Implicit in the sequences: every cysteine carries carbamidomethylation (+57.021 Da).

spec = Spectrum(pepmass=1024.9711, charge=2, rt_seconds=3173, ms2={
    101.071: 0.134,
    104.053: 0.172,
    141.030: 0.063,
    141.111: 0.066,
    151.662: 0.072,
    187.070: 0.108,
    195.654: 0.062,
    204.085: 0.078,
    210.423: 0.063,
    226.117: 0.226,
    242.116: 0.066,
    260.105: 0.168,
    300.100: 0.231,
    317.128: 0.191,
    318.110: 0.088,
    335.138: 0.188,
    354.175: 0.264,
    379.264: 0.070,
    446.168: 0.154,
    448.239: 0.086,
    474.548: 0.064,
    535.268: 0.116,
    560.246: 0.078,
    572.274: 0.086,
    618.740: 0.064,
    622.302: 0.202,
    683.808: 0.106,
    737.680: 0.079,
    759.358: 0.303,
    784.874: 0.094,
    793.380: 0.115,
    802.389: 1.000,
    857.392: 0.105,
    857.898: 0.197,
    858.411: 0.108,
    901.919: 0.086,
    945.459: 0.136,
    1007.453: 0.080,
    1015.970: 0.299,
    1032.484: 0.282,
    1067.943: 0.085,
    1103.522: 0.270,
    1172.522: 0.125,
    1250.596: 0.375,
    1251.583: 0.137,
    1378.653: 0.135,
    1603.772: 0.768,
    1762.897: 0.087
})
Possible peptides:
#1 EGMQPQQFASSVHSSATEK (prob. 99%)
Molecular formula: C85H133N25O32S; Intensity explained: 74%; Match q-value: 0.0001; Protein: Importin subunit alpha (AXG93_154s1720, A0A176VIB3); Position in protein: 51-69; Organism: Marchantia polymorpha; Precursor neutral mass: 2047.928 Da; Order not shown by the fragments: E1-G2, P5-Q6, S11-V12, A16-K19
Fragment ions: 448.24 -> y4; 535.27 -> y5; 622.30 -> y6; 759.36 -> y7; 945.46 -> y9; 1032.48 -> y10; 1103.52 -> y11; 1250.60 -> y12; 1378.65 -> y13; 1603.77 -> y15; 802.39 -> y15++; 187.07 -> b2; 318.11 -> b3; 446.17 -> b4; 793.38 -> y15-H2O++; 857.90 -> y16-NH3++; 300.10 -> b3-H2O; 1015.97 -> parent-H2O++; 226.12 -> int(QP); 260.11 -> int(MQ); 317.13 -> int(GMQ); 354.18 -> int(QPQ); 101.07 -> Imm-Q; 104.05 -> Imm-M

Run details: Derived from Marchantia polymorpha. Conditions of this sample: run type: fraction series; material: thallus with rhizoids; pooled conditions: Tak-1, Tak-2, Mpfer-1, Mpmri-1; extract: strong cation exchange fractionation; fraction: SCX fraction 7. Enzymatic digestion was performed using trypsin. Peptides were fragmented with HCD and the spectra were recorded on Q Exactive Plus.